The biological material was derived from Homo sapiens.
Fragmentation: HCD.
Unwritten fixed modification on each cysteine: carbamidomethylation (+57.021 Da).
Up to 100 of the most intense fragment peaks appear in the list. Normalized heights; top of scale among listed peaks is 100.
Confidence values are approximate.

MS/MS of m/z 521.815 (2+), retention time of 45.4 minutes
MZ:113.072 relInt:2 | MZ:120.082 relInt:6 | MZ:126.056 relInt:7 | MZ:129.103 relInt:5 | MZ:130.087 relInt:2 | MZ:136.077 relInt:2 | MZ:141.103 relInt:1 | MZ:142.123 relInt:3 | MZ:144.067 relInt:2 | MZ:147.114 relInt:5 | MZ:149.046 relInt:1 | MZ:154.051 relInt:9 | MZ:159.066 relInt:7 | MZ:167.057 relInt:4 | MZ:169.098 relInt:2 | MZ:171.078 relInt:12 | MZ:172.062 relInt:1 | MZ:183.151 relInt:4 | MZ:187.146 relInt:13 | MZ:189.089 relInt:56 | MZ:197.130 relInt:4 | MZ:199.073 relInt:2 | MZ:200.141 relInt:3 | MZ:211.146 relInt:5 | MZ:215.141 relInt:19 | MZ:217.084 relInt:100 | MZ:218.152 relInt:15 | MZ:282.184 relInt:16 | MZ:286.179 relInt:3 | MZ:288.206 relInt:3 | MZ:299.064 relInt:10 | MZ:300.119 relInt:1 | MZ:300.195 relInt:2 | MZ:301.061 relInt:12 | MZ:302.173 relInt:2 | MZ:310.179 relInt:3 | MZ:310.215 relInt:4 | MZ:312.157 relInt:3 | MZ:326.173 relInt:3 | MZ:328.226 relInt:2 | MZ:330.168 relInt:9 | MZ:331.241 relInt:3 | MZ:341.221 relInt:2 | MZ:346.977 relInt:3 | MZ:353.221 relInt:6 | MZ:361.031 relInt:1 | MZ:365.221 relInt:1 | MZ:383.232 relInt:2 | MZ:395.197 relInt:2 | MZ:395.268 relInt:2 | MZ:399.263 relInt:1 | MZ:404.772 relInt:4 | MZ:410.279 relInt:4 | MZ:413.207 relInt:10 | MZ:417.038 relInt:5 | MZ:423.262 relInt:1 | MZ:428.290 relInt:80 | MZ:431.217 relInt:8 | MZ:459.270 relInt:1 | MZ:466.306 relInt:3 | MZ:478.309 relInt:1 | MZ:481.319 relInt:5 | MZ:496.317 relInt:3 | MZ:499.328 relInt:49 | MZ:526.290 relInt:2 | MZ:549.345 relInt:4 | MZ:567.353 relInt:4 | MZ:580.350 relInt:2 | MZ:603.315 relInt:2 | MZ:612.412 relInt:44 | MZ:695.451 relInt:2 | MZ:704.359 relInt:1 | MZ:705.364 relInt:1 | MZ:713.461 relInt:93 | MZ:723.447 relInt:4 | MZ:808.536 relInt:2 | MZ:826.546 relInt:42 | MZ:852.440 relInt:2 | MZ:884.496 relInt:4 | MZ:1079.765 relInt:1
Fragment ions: y1 +K 147.11; y2 +A 218.15; y4 +PL 428.29; y5 +A 499.33; y6 +I 612.41; y7 +T 713.46; y8 +I 826.55; b2 +SE 217.08; b3 +I 330.17; b4 +T 431.22; y1-H2O 129.10; y1-NH3 130.09; y2-H2O 200.14; y4-H2O 410.28; y7-H2O 695.45; y8-H2O 808.54; y8-H2O++ 404.77; b2-H2O 199.07; b3-H2O 312.16; b4-H2O 413.21; b5-H2O 526.29; a2 189.09; a3 302.17; int(AP-CO) 141.10; int(AP) 169.10; int(PL-CO) 183.15; int(IT-CO) 187.15; int(IT-H2O) 197.13; int(PL) 211.15; int(IT) 215.14; int(IAP) 282.18; int(TIA) 286.18; int(ITI-H2O) 310.22; int(ITI) 328.23; int(APLA) 353.22; int(TIAP) 383.23; int(IAPL) 395.27; int(ITIA) 399.26
Best candidate: SEITIAPLAK, probability 99%
Measured neutral mass: 1041.615 Da
Stretches of unproven order: S1-E2, P7-L8